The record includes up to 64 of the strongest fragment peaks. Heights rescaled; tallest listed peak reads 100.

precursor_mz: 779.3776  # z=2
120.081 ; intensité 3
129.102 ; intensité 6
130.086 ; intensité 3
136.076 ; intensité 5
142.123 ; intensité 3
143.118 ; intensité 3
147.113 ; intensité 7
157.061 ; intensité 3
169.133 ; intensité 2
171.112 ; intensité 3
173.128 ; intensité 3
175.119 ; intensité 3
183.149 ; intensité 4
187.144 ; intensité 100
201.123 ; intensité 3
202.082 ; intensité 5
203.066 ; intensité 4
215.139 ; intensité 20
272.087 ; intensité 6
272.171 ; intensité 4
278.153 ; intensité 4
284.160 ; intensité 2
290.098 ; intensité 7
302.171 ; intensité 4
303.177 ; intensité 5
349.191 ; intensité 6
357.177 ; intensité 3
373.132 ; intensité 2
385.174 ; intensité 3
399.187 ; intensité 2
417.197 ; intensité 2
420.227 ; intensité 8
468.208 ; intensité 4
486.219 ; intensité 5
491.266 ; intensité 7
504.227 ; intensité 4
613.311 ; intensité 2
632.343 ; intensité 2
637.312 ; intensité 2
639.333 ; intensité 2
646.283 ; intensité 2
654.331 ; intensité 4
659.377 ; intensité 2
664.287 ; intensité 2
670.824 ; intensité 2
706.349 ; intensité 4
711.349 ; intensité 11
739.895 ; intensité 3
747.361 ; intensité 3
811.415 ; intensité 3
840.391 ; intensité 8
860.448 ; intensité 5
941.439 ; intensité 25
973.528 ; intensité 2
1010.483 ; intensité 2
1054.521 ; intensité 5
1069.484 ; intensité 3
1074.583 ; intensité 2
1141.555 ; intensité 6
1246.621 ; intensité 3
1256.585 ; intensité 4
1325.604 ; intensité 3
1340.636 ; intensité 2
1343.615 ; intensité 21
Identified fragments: 147.113: y1 +K, 278.153: y2 +M, 349.191: y3 +A, 420.227: y4 +A, 491.266: y5 +A, 654.331: y6 +Y, 711.349: y7 +G, 840.391: y8 +E, 941.439: y9 +T, 1054.521: y10 +I, 1141.555: y11 +S, 1256.585: y12 +D, 1343.615: y13 +S, 215.139: b2 +TI, 302.171: b3 +S, 417.197: b4 +D, 504.227: b5 +S, 129.102: y1-18, 130.086: y1-17, 1325.604: y13-18, 284.160: b3-18, 399.187: b4-18, 486.219: b5-18, 187.144: a2, 173.128: int. IS-28, 201.123: int. IS, 203.066: int. SD, 272.087: int. SDS-18, 290.098: int. SDS, 136.076: imm. Y
Shortlist: {"TISDSITEGYAAAMK": "confident, 99%"}
PTMs: none | Monoisotopic mass: 1556.7392 Da | Precursor mass error: +0.9 ppm | Matched intensity: 75% | Bond coverage: 13 of 14 | Precursor neutral mass: 1556.741 Da | Order not fixed by the main ion series: T1-I2

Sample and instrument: Conditions of this sample: organism: Metallosphaera javensis and Candidatus Micrarchaeota ARM-1; material: whole cells; treatment: co-culture with symbiont ARM-1. The peptides come from proteins digested with trypsin. MS instrument: Orbitrap Exploris 480 | fragmentation: HCD.